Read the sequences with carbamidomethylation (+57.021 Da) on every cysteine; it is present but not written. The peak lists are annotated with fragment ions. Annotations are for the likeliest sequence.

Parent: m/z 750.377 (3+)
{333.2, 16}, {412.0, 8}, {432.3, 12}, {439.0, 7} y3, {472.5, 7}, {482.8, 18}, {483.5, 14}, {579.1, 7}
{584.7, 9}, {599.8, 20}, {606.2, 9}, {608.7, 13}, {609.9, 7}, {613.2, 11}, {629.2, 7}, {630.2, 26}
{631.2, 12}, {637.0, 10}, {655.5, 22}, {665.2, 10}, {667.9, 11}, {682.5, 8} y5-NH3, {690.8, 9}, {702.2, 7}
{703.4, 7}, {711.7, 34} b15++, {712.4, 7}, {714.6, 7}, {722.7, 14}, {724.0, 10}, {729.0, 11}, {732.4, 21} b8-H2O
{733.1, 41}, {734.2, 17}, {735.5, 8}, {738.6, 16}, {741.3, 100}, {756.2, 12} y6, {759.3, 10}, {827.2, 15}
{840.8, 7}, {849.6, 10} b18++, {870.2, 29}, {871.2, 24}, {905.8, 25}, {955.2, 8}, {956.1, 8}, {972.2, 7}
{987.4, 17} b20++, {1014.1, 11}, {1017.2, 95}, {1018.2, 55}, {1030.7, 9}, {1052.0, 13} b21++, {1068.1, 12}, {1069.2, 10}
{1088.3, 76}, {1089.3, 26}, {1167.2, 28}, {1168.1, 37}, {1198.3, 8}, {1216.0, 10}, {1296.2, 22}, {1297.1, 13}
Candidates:
#1 AHASNVGIASNLESAAGFLM[+31.9898]EK - 40%
Observed mass: 2248.109 Da

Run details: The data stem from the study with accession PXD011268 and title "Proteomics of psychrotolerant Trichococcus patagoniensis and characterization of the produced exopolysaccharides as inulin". The origin of the sample is Trichococcus patagoniensis. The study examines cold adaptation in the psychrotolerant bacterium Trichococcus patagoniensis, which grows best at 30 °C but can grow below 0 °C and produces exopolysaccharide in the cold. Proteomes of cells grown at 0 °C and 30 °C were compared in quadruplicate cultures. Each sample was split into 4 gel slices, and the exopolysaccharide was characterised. Conditions of this sample: strain: DSM 18806T; material: cells; treatment: growth at 0 °C; extract: French press lysate, in-gel tryptic digest; fraction: gel slice c. Enzyme used for proteolysis: trypsin. MS2 spectra: CID, acquired on LTQ Orbitrap. Fragments were measured at unit resolution, so match them within 0.5 m/z.